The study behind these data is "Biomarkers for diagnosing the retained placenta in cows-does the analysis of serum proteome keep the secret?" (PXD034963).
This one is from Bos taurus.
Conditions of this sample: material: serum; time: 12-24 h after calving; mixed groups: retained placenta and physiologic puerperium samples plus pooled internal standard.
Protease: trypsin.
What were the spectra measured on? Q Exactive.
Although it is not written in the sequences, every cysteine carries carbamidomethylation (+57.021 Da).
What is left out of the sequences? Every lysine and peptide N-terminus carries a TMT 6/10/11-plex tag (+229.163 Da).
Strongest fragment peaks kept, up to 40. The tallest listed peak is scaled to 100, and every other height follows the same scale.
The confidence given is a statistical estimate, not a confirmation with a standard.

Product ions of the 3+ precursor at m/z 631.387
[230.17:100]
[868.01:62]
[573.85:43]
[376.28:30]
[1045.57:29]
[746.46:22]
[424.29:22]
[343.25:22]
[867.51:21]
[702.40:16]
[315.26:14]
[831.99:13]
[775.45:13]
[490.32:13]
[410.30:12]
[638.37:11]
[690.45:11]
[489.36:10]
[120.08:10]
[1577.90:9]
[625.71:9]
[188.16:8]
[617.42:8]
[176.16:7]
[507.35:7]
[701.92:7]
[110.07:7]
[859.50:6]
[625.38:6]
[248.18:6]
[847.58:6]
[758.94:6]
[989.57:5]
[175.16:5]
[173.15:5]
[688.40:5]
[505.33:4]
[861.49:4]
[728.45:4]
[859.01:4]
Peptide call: LFKPSDEQLK (prob. 99%)
PTMs: only the fixed ones | Elemental formula: C79[13C]12H149N16[15N]3O23 | Calculated mass: 1891.1387 Da | Bond coverage: 8 of 9 | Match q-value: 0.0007 | Organism: Bos taurus | Specificity: one end was not made by the enzyme
Peak annotations:
  376.28 y1+
  489.36 y2+
  617.42 y3+
  746.46 y4+
  861.49 y5+
  1045.57 y7+
  701.92 y8++
  775.45 y9++
  343.25 b1+
  490.32 b2+
  847.58 b3+
  424.29 b3++
  573.85 b6++
  638.37 b7++
  702.40 b8++
  758.94 b9++
  728.45 y4-H2O+
  315.26 a1+
  625.38 precursor-H2O+++
  625.71 precursor-NH3+++
  505.33 int FK
  120.08 imm(F)
  230.17 intact tag